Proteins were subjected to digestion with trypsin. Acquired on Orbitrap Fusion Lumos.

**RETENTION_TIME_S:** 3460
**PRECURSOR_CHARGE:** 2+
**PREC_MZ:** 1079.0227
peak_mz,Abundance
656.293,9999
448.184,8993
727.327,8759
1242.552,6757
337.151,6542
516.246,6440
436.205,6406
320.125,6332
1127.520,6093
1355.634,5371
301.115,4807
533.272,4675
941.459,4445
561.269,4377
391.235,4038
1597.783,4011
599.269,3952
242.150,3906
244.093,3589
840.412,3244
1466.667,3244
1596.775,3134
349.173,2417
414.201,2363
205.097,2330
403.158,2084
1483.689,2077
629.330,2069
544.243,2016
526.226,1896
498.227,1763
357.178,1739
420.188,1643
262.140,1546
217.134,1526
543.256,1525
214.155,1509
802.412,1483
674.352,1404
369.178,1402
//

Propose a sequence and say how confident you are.
FGDQILQIDGETLAGYSSDK [0.99]

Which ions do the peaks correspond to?
mz,ion
262.14,y2
349.17,y3
436.21,y4
599.27,y5
656.29,y6
727.33,y7
840.41,y8
941.46,y9
1127.52,y11
1242.55,y12
1355.63,y13
1483.69,y14
1596.78,y15
205.10,b2
320.13,b3
448.18,b4
561.27,b5
674.35,b6
802.41,b7
1466.67,y14-17
543.26,b5-18
544.24,b5-17
420.19,a4
533.27,a5
214.16,int(QI-28)
242.15,int(QI)
244.09,int(DQ)
301.12,int(GDQ)
357.18,int(DQI)
414.20,int(GDQI)
1597.78,y15 13C

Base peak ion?
The peak at m/z 656.293 is assigned to y6, which represents the last 6 residues (GYSSDK), charge 1+.

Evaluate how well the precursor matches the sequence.
Expected m/z 1079.0209; deviation +1.6 ppm.

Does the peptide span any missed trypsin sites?
It has none.

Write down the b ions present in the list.
b2, b3, b4, b5, b6 and b7.